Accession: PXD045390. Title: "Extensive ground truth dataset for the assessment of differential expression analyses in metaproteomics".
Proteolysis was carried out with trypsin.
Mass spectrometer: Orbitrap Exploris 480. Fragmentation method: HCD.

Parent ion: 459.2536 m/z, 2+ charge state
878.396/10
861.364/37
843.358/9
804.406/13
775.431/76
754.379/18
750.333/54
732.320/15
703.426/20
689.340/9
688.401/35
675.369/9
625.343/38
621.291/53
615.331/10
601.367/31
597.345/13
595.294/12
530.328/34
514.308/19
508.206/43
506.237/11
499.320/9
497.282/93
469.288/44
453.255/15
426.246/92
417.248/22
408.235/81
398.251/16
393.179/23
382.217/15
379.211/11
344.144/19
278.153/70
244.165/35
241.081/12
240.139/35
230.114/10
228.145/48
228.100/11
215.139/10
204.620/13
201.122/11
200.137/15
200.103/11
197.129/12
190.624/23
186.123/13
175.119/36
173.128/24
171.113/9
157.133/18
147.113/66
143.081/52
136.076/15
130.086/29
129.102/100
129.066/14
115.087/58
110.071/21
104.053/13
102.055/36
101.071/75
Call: AASSAILER 99%
Intensity explained: 21%; Cleavages seen: 6 of 8; Neutral mass: 916.493 Da; Residues the ladder does not order: L7-E8
Ion assignments:
| m/z | ion |
|---|---|
| 175.12 | y1+ |
| 417.25 | y3+ |
| 530.33 | y4+ |
| 601.37 | y5+ |
| 688.40 | y6+ |
| 775.43 | y7+ |
| 143.08 | b2+ |
| 230.11 | b3+ |
| 379.21 | y7-H2O++ |
| 115.09 | a2+ |
| 102.06 | E immonium |
Probably co-isolated: RAPTAQELDDMK/3 at m/z 458.89, with y1+ 147.11, b2+ 228.15, y2+ 278.15, y3+ 393.18, b4+ 426.25, b5+ 497.28, y4+ 508.21, y5+ 621.29, b6+ 625.34, y6+ 750.33, b7+ 754.38, y7+ 878.40